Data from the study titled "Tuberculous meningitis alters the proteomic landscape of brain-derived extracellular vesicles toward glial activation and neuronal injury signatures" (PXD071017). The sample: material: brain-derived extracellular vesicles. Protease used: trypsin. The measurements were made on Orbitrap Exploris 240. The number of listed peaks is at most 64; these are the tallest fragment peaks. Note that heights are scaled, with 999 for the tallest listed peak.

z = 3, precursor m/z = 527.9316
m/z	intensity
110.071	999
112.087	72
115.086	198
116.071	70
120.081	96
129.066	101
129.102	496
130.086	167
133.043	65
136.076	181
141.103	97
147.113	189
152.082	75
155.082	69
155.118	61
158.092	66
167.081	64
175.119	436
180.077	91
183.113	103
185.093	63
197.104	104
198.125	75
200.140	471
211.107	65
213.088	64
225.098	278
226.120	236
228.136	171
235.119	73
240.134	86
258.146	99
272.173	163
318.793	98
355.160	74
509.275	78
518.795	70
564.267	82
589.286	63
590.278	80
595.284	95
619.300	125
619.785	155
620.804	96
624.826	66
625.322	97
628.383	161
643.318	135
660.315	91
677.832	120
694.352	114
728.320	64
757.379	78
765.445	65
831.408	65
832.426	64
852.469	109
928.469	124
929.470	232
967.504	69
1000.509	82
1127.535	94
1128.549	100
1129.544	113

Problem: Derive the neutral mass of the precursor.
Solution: Take the m/z, subtract 1.00728, multiply what remains by 3, and you get 1580.773 Da.

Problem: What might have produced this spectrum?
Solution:
1. NIVQC[+57.0215]DSHVEKPR - 99%

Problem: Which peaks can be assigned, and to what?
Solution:
- y1, 175.12
- y2, 272.17
- y5, 628.38
- y6, 765.45
- y7, 852.47
- y8, 967.50
- y9, 1127.54
- y9(2+), 564.27
- y11(2+), 677.83
- b2, 228.14
- y1-NH3, 158.09
- y10-H2O(2+), 619.30
- y10-NH3(2+), 619.79
- b2-NH3, 211.11
- a2, 200.14
- immonium H, 110.07
- immonium R-NH3, 112.09
- immonium C(cam), 133.04
Likely interfering peptide: HSPQEAPHVQYER/3 at m/z 526.59, with b2 225.10, y4 595.28, y5 694.35, y7 928.47, y9 1128.55